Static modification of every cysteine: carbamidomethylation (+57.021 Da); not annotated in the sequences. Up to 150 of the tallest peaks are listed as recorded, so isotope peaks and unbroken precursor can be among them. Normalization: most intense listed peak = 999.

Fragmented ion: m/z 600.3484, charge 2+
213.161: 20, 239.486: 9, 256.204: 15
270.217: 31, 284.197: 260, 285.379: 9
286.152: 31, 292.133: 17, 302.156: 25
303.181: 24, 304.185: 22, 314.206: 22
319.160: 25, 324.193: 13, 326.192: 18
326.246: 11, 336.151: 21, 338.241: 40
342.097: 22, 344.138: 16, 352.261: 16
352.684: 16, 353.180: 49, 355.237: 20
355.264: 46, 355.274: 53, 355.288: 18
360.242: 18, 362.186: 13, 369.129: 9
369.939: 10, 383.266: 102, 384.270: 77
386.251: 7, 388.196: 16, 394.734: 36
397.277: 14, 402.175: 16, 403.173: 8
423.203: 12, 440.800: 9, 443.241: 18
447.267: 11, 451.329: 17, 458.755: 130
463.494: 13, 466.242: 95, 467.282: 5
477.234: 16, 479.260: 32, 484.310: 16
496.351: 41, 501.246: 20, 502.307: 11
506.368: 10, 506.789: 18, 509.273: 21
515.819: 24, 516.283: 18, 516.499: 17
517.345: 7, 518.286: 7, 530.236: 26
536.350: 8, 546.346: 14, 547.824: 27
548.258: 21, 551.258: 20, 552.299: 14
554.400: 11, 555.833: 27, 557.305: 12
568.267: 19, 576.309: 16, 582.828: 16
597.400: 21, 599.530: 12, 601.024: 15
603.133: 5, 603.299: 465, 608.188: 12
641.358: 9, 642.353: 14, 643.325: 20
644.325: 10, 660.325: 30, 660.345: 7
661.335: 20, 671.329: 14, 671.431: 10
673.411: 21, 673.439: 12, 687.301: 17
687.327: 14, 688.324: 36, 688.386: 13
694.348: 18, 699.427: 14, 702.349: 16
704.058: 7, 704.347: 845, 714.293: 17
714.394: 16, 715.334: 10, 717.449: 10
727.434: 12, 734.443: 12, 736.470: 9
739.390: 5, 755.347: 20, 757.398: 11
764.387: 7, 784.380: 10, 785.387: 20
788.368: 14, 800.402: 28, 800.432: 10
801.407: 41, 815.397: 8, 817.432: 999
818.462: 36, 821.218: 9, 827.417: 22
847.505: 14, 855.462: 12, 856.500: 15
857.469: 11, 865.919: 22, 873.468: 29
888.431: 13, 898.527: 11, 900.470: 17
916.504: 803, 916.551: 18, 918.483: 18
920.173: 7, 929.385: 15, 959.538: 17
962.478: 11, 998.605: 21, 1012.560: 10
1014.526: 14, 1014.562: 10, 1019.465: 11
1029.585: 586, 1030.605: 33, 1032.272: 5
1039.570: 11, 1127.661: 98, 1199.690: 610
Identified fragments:
* 303.18 = y2 +QR
* 466.24 = y3 +Y
* 603.30 = y4 +H
* 704.35 = y5 +T
* 817.43 = y6 +I
* 916.50 = y7 +V
* 458.76 = y7++
* 1029.59 = y8 +I
* 284.20 = b3 +AVI
* 383.27 = b4 +V
* 496.35 = b5 +I
* 597.40 = b6 +T
* 286.15 = y2-NH3
* 687.33 = y5-NH3
* 800.40 = y6-NH3
* 1012.56 = y8-NH3
* 506.79 = y8-NH3++
* 555.83 = y9-H2O++
* 256.20 = a3
* 355.27 = a4
* 1199.69 = precursor
* 213.16 = internal VI
* 314.21 = internal VIT
* 326.25 = internal IVI
* 402.18 = internal THY
* 530.24 = internal THYQ
Sequence: AVIVITHYQR
Match confidence: 99%
PTMs: none | Monoisotopic mass: 1198.6822 Da | Mass error: +0.0 ppm | Bonds covered: 7 of 9 | Order taken from the database: A1-V2, Q9-R10

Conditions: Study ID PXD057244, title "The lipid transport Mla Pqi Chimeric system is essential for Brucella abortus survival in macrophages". Material from Brucella abortus was analysed. Recorded for this sample: material: cell lysate; extract: Strep-tag affinity pull-down of MpcA (MagStrep XT beads). The protease here was trypsin. MS/MS acquired on timsTOF Pro.